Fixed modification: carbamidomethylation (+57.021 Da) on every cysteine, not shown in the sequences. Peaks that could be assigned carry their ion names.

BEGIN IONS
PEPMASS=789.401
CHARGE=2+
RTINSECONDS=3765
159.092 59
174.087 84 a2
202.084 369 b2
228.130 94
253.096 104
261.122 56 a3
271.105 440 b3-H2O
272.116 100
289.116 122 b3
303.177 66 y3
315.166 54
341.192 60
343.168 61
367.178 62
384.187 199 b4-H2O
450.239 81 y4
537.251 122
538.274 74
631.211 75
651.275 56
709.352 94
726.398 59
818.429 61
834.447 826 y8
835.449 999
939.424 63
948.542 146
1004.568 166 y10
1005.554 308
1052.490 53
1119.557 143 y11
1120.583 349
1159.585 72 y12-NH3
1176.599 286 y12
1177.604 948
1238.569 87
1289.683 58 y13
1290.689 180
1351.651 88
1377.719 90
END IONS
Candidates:
#1 NSSLGN(deam)GLPSLSFAGR - 95%
Mods: deamidation on N6
Molecular formula: C67H108N20O24
Calculated monoisotopic mass: 1576.7845 Da
Backbone bonds with an ion: 8 of 15
Protein's organism: Toxoplasma gondii
Observed mass: 1576.787 Da
Order taken from the database: N1-S2, G7-L8, P9-S12, A14-R16

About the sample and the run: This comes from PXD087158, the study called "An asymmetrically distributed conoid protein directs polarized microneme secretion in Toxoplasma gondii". The sample was taken from Toxoplasma gondii ME49. The sample: extract: streptavidin enrichment of biotinylated proteins, in-gel tryptic digest. Protein cleavage by trypsin.